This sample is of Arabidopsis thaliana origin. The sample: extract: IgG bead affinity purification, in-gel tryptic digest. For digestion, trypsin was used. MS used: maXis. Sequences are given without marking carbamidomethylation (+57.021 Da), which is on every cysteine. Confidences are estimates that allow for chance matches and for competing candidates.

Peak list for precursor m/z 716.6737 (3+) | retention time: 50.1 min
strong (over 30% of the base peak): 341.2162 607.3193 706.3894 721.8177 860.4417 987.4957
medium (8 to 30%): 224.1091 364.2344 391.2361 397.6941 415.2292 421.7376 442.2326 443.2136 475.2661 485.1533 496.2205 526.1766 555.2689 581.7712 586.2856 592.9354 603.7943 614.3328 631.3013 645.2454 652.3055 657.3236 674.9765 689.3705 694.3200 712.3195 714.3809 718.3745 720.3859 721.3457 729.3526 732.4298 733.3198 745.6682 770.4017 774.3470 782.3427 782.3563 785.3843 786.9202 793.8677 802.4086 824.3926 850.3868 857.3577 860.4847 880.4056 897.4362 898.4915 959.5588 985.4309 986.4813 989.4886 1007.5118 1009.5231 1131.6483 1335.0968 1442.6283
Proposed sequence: HILENVPDDESELAYFEK
Confidence: fairly confident
Other candidates: none found
Mods: none; Intensity explained: 27%; Backbone bonds with an ion: 7 of 17; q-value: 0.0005
Peaks accounted for: 706.3894 = b6, 607.3193 = b5, 721.8177 = y12^2, 657.3236 = y5, 586.2856 = y4, 1442.6283 = y12, 986.4813 = y8, 475.2661 = b4-H2O, 770.4017 = y6, 581.7712 = b10^2, 364.2344 = b3